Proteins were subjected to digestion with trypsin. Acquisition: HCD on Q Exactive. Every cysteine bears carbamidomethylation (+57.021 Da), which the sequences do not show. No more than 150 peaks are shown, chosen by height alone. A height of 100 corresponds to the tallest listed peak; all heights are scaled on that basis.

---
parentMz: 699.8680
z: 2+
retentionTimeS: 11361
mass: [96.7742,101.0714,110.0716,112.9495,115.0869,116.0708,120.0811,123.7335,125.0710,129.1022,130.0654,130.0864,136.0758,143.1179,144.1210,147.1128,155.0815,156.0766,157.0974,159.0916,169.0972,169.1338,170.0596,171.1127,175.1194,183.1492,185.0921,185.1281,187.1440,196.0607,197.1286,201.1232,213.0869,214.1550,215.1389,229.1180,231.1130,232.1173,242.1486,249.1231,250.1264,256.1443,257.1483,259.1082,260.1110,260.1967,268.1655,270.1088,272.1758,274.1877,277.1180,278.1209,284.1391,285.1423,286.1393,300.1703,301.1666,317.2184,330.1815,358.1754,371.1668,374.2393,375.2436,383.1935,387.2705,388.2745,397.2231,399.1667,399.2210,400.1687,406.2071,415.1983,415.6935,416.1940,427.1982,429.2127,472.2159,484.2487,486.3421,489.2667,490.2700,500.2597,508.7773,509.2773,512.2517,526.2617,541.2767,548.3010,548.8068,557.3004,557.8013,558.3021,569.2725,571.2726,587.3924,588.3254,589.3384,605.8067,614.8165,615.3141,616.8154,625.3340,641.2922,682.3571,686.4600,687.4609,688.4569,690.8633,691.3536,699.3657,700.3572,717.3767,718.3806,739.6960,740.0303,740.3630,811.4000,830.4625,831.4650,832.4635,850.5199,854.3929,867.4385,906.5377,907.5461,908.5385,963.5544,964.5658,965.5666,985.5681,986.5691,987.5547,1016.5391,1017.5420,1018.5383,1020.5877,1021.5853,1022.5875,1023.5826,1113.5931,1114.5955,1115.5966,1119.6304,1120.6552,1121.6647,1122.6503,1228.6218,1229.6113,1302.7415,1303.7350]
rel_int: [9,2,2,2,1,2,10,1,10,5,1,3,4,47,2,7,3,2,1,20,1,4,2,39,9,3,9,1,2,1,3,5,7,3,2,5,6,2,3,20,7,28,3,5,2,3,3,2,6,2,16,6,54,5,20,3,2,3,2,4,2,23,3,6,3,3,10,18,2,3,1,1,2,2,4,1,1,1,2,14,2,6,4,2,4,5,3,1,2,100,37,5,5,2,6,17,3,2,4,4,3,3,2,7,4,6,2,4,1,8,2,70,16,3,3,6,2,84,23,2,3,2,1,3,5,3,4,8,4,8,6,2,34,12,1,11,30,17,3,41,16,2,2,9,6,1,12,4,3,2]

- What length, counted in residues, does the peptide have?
  Length: 13 residues.

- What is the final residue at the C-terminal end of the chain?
  Lysine [K].

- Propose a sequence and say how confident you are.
  GLDPWIEVDGGLK [probable, 90%] / GLDPWIEVDGGIK [unlikely, 10%]

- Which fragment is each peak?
  129.1022 y1-H2O+, 130.0864 y1-NH3+, 143.1179 a2+, 144.1210 a2+ 13C, 147.1128 y1+, 159.0916 Imm-W, 171.1127 b2+, 185.0921 internal-DP-CO, 201.1232 internal-LD-CO, 213.0869 internal-DP, 229.1180 internal-LD, 256.1443 internal-PW-CO, 257.1483 internal-PW-CO 13C, 260.1967 y2+, 272.1758 internal-WI-CO, 284.1391 internal-PW, 285.1423 internal-PW 13C, 286.1393 b3+, 300.1703 internal-WI, 317.2184 y3+, 374.2393 y4+, 375.2436 y4+ 13C, 383.1935 b4+, 397.2231 internal-PWI, 399.1667 internal-DPW, 400.1687 internal-DPW 13C, 429.2127 internal-WIE, 489.2667 y5+, 490.2700 y5+ 13C, 500.2597 y9-NH3++, 508.7773 y9++, 509.2773 y9++ 13C, 512.2517 internal-LDPW, 541.2767 a5+, 548.3010 y10-H2O++, 557.3004 y10++, 557.8013 y10++ 13C, 558.3021 y10++ 13C2, 569.2725 b5+, 605.8067 y11-H2O++, 614.8165 y11++, 615.3141 y11++ 13C, 625.3340 internal-PWIEV, 682.3571 b6+, 690.8633 precursor-H2O++, 691.3536 precursor-NH3++, 717.3767 y7+, 718.3806 y7+ 13C, 740.3630 internal-PWIEVD, 811.4000 b7+, 830.4625 y8+, 831.4650 y8+ 13C, 832.4635 y8+ 13C2, 1016.5391 y9+, 1017.5420 y9+ 13C, 1018.5383 y9+ 13C2, 1113.5931 y10+, 1114.5955 y10+ 13C, 1115.5966 y10+ 13C2, 1228.6218 y11+
Probably co-isolated: EFVGGGYVTVLVR [z=2] - 175.1194 y1+, 274.1877 y2+, 277.1180 b2+, 387.2705 y3+, 486.3421 y4+, 686.4600 y6+, 906.5377 y8+, 1020.5877 y10+